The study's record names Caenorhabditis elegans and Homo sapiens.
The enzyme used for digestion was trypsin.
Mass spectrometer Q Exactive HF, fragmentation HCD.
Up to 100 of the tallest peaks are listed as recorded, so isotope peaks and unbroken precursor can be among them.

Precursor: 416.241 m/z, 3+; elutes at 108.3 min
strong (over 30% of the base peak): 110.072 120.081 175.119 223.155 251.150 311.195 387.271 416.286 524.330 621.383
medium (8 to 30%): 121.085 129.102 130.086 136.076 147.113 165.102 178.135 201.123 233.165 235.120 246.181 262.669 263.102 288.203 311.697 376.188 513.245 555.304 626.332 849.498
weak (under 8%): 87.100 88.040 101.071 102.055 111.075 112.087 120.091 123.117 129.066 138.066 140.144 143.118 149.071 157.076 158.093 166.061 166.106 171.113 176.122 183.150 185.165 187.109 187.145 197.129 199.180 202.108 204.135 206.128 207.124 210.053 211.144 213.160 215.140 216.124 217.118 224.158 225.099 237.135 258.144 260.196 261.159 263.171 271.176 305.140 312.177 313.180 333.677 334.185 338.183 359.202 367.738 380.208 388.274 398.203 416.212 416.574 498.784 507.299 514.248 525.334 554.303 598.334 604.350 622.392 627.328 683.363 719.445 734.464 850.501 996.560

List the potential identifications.
HIFDLPHVLR (high)

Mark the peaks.
88.040 Imm-D; 110.072 Imm-H; 111.075 Imm-H M+1; 112.087 Imm-R-NH3; 120.081 Imm-F; 121.085 Imm-F M+1; 158.093 y1-NH3; 175.119 y1; 176.122 y1 M+1; 183.150 int. LP-CO; 185.165 int. VL-CO; 207.124 int. PH-CO; 211.144 int. LP; 213.160 int. VL; 223.155 a2; 224.158 a2 M+1; 233.165 int. IF-CO; 235.120 int. PH; 237.135 int. HV; 251.150 b2; 261.159 int. IF; 262.669 y4(2+); 263.102 int. FD; 263.171 y4(2+) M+1; 271.176 y2-NH3; 288.203 y2; 311.195 y5(2+); 311.697 y5(2+) M+1; 334.185 int. PHV; 367.738 y6(2+); 376.188 int. IFD; 380.208 b3-H2O; 387.271 y3; 388.274 y3 M+1; 498.784 y8(2+); 507.299 y4-NH3; 513.245 b4; 514.248 b4 M+1; 524.330 y4; 525.334 y4 M+1; 598.334 a5; 604.350 y5-NH3; 621.383 y5; 622.392 y5 M+1; 626.332 b5; 734.464 y6; 849.498 y7; 850.501 y7 M+1; 996.560 y8

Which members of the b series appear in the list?
b2, b4 and b5.